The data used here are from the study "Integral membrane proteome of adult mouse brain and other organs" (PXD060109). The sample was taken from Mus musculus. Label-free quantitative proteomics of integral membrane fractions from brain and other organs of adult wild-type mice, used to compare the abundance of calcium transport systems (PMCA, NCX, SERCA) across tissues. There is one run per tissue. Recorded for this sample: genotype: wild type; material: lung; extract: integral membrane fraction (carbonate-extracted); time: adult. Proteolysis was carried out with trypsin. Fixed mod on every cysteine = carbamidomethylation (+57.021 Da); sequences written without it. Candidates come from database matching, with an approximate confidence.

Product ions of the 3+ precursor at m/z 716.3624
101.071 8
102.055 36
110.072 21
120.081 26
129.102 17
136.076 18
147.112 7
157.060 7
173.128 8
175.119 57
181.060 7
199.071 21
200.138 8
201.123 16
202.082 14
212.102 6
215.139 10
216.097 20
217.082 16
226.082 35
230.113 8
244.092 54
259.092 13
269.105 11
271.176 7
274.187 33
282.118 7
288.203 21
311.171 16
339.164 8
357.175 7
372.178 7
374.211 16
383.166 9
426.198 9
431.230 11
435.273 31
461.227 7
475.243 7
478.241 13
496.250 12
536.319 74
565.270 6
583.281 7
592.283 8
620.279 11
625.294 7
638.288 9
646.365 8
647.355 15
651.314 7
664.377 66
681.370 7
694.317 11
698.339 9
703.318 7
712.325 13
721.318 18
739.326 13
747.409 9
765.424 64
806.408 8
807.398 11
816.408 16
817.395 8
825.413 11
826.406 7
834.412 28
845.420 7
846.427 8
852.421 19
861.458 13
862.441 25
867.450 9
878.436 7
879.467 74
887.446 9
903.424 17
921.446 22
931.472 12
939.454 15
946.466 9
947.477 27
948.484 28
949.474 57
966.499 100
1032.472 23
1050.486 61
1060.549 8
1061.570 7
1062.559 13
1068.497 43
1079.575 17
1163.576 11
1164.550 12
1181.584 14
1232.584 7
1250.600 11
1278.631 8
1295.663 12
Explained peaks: y1+ +R = 175.119, y2+ +L = 288.203, y3+ +F = 435.273, y4+ +T = 536.319, y5+ +Q = 664.377, y6+ +T = 765.424, y7+ +N = 879.467, y8+ +S = 966.499, y9+ +L = 1079.575, y11+ +SE = 1295.663, b2+ +EN = 244.092, b3+ +I = 357.175, b6+ +SGH = 638.288, b8+ +TL = 852.421, b9+ +S = 939.454, b10+ +E = 1068.497, b11+ +L = 1181.584, y2-NH3+ = 271.176, y5-H2O+ = 646.365, y5-NH3+ = 647.355, y6-H2O+ = 747.409, y6-H2O++ = 374.211, y7-H2O+ = 861.458, y7-NH3+ = 862.441, y7-H2O++ = 431.230, y8-H2O+ = 948.484, y8-NH3+ = 949.474, y8-NH3++ = 475.243, y9-H2O+ = 1061.570, y9-NH3+ = 1062.559, y11-NH3+ = 1278.631, y16-NH3++ = 887.446, b2-H2O+ = 226.082, b3-H2O+ = 339.164, b4-H2O+ = 426.198, b6-H2O+ = 620.279, b8-H2O+ = 834.412, b9-H2O+ = 921.446, b9-H2O++ = 461.227, b10-H2O+ = 1050.486, b11-H2O+ = 1163.576, b11-NH3+ = 1164.550, b12-H2O+ = 1250.600, a1+ = 102.055, a2+ = 216.097, int(IS-CO) = 173.128, int(SE-H2O) = 199.071, int(IS) = 201.123, int(SN) = 202.082, int(TQ-H2O) = 212.102, int(TL) = 215.139, int(SE) = 217.082, int(TQ) = 230.113, int(SGH) = 282.118, int(SGHT) = 383.166, Imm-Q = 101.071, Imm-H = 110.072, Imm-F = 120.081
Potential peptides:
#1 ENISGHTLSELSNTQTFLR (secure)
Elemental formula: C91H147N27O33 | Calculated mass: 2146.0655 Da | Precursor mass error: -0.0 ppm | Backbone bonds with an ion: 14 of 18 | Protein: Sodium channel protein type 7 subunit alpha (Scn7a, B1AYL1) | Location: 787-805 | Precursor neutral mass: 2146.065 Da | Stretches of unproven order: E1-N2, S4-H6, T7-L8